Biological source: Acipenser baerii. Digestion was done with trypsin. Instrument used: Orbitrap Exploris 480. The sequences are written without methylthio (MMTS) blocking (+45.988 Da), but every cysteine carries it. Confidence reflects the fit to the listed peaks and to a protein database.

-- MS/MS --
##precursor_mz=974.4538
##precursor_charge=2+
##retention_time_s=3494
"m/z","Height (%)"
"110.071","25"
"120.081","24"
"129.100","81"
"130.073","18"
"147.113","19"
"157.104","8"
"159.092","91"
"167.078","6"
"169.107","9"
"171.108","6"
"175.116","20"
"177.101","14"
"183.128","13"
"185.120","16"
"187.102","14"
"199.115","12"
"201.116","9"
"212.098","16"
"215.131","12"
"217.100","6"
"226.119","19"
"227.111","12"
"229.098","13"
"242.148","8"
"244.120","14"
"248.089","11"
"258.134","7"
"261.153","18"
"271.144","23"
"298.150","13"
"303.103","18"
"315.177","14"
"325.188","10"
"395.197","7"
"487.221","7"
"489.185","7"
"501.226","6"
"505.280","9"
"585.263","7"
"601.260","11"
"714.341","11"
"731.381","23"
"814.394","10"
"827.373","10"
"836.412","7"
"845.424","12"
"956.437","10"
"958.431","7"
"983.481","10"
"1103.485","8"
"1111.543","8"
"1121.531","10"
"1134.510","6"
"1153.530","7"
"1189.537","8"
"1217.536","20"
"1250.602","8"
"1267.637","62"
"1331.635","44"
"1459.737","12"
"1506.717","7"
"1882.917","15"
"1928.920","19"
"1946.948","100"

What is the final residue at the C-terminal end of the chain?
Lysine, written K.

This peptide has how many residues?
15 amino acid residues.

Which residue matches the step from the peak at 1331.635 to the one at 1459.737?
The distance between the peaks is 128.102, which fits the residue mass of lysine (K), 128.095.

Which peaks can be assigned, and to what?
147.113 [y1+], 261.153 [y2+], 505.280 [y4+], 731.381 [y6+], 845.424 [y7+], 1331.635 [y11+], 1459.737 [y12+], 303.103 [b2+], 489.185 [b3+], 714.341 [b5+], 1103.485 [b8+], 1217.536 [b9+], 1267.637 [y11-CH4SO+], 814.394 [y13-H2O++], 1189.537 [a9+], 325.188 [internal-INP], 487.221 [internal-PM(+15.99)EI], 159.092 [immonium W]

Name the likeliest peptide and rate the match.
1) (+42.01)-MEWKPM(+15.99)EINPEMLNK, probability 99%

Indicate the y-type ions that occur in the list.
y1, y2, y4, y6, y7, y11 and y12.

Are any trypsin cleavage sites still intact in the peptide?
No, none.